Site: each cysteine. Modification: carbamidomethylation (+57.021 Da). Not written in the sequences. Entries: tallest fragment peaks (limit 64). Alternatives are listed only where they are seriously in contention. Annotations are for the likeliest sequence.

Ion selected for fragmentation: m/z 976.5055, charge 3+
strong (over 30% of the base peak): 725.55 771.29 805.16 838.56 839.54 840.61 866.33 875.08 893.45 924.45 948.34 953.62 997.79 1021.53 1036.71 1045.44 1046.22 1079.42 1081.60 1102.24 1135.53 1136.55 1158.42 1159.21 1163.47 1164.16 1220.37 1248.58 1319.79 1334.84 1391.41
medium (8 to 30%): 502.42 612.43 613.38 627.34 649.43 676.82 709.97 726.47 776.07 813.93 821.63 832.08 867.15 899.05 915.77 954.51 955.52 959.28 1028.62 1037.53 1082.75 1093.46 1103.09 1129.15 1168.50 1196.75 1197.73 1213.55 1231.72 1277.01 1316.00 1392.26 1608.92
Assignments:
mz,ion
502.42,y(4)
612.43,b(6)
649.43,y(5)
709.97,y(12)^2+
725.55,b(7)
805.16,b(15)^2+
838.56,b(8)
839.54,b(8) M+1
840.61,b(16)^2+
866.33,y(15)^2+
893.45,y(7)
953.62,b(9)
954.51,b(9) M+1
1021.53,y(8)
1045.44,y(18)^2+
1081.60,b(10)
1082.75,b(10) M+1
1102.24,y(19)^2+
1135.53,y(9)
1136.55,y(9) M+1
1158.42,y(20)^2+
1196.75,b(11)
1213.55,b(22)^2+
1248.58,y(10)
1316.00,y(23)^2+
1319.79,y(11)
1334.84,b(24)^2+
1391.41,b(25)^2+
1608.92,b(15)
Best hit: AILSQVLLDQDPTDVALNQDEFNQLK - 99%
Molecular formula: C128H207N33O45 | Share of listed intensity explained: 54% | Bond coverage: 17 of 25

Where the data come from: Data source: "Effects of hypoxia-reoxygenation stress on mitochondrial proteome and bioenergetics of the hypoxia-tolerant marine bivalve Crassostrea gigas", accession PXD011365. The sample was sourced from Magallana gigas. Recorded for this sample: material: gill mitochondria; extract: phosphoprotein-enriched mitochondrial proteins. Enzyme used for proteolysis: trypsin. Low-resolution MS/MS; allow 0.5 m/z on fragment masses.